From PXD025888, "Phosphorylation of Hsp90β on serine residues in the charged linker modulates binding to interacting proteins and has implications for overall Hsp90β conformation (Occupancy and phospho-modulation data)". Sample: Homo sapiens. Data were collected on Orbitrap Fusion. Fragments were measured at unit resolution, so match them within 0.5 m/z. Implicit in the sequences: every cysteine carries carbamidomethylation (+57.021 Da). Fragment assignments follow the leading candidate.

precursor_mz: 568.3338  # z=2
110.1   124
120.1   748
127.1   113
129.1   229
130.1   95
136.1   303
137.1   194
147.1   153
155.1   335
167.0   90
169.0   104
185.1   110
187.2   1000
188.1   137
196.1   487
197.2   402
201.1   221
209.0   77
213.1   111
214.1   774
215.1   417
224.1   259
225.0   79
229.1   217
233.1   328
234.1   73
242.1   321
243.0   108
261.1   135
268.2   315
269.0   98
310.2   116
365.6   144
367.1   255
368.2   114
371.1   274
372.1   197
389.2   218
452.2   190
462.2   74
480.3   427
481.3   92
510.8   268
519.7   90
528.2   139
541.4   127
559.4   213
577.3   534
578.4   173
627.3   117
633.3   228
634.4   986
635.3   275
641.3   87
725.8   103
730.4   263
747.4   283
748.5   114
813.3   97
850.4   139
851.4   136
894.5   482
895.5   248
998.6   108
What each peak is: 120.1 is imm. F, 155.1 is y1, 214.1 is a2, 224.1 is b2-H2O, 242.1 is b2, 268.2 is y2, 371.1 is b3-H2O, 389.2 is b3, 462.2 is y4-H2O, 480.3 is y4, 481.3 is y4 13C, 541.4 is b5-H2O, 577.3 is y5, 578.4 is y5 13C, 634.4 is y6, 635.3 is y6 13C, 730.4 is y7-NH3, 747.4 is y7, 748.5 is y7 13C, 850.4 is b8-H2O, 894.5 is y8, 895.5 is y8 13C
Match: QIFIGPPDIK[Label:13C(6)15N(2)]
Certainty: very high, 99%
Modifications: a heavy SILAC label on K10
Elemental formula: C48[13C]6H86N10[15N]2O14
Theoretical neutral mass: 1134.6528 Da
Mass error: +0.2 ppm
Intensity explained: 48%
Protein match: Mitochondrial inner membrane m-AAA protease component AFG3L2 (AFG3L2, Q9Y4W6)